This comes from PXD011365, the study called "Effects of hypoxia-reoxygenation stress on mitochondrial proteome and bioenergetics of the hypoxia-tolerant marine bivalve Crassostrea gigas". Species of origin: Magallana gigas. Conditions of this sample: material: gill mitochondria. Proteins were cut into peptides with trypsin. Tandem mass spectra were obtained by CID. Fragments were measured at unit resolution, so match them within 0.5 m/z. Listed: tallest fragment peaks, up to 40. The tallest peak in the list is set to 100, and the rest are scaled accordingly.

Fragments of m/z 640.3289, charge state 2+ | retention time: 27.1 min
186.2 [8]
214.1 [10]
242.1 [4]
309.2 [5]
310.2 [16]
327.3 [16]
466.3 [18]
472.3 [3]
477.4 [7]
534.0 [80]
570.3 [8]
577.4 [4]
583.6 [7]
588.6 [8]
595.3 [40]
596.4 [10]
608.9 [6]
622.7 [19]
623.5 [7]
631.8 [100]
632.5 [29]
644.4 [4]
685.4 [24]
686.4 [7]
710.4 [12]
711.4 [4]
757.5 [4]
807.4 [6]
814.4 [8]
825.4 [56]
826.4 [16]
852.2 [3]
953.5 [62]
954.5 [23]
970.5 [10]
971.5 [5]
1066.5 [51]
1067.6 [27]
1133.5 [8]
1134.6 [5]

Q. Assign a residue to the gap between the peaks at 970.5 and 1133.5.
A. Gap 163.0: tyrosine (Y), residue mass 163.1.

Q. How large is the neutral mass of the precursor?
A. Taking the proton mass 1.00728 off the m/z and then multiplying by 2 gives 1278.643 Da.

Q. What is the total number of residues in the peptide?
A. Number of residues: 11.

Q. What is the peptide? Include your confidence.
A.
1. NVIKDDEGVYK: almost certain

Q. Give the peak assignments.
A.
ion	m/z
y(9)^2	534.0
y(8)	953.5
y(7)	825.4
y(9)	1066.5
y(5)	595.3
y(9) iso1	1067.6
b(6)	685.4
y(8) iso1	954.5
y(4)	466.3
b(3)	327.3
y(2) or b(3)-NH3	310.2
y(7) iso1	826.4
y(6)	710.4
b(9)	970.5
y(5) iso1	596.4
b(2)	214.1
b(10)	1133.5
b(5)	570.3
a(2)	186.2
b(7)	814.4
y(10)^2	583.6
b(6) iso1	686.4
y(7)-H2O	807.4
b(10) iso1	1134.6
b(9) iso1	971.5
b(3)-H2O	309.2
y(5)-H2O	577.4
y(6) iso1	711.4

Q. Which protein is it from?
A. Neural cell adhesion molecule 1 (A0A8W8L2H7), residues 287 to 297; the same sequence is also encoded elsewhere (other genes: 3).